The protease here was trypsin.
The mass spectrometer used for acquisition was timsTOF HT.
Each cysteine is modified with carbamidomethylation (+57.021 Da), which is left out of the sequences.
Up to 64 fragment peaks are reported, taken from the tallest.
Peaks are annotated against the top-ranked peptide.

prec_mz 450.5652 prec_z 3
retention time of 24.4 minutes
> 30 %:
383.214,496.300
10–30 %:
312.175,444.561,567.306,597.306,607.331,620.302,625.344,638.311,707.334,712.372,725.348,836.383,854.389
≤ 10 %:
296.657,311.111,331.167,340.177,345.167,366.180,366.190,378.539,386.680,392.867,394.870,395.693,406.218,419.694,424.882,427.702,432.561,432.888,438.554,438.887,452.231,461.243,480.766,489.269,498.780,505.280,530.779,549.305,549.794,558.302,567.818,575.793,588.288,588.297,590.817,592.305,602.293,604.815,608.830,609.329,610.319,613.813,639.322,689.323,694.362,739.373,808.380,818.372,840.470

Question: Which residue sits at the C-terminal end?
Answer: R, that is, arginine.

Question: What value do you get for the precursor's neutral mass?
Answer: A neutral mass of 1348.674 Da follows from (m/z − 1.00728) × 3.

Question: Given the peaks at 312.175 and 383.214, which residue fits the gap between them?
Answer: Difference 71.039, in line with alanine (A) (residue mass 71.037).

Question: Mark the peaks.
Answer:
312.175 y2+ +HR
383.214 y3+ +A
496.300 y4+ +I
625.344 y5+ +E
712.372 y6+ +S
840.470 y7+ +K
489.269 y8++ +H
597.306 y10++ +DT
427.702 b7++
588.297 b10++ +IAH
366.190 y3-NH3+
607.331 y5-H2O+
694.362 y6-H2O+
530.779 y9-H2O++
444.561 prec-H2O+++

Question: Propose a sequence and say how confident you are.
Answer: RDTHKSEIAHR (90%)

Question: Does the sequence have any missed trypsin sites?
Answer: The number of missed sites is 2: after R1 and K5.

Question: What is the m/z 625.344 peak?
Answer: The signal at m/z 625.344 corresponds to y5+, namely the last 5 residues (EIAHR), charge 1+.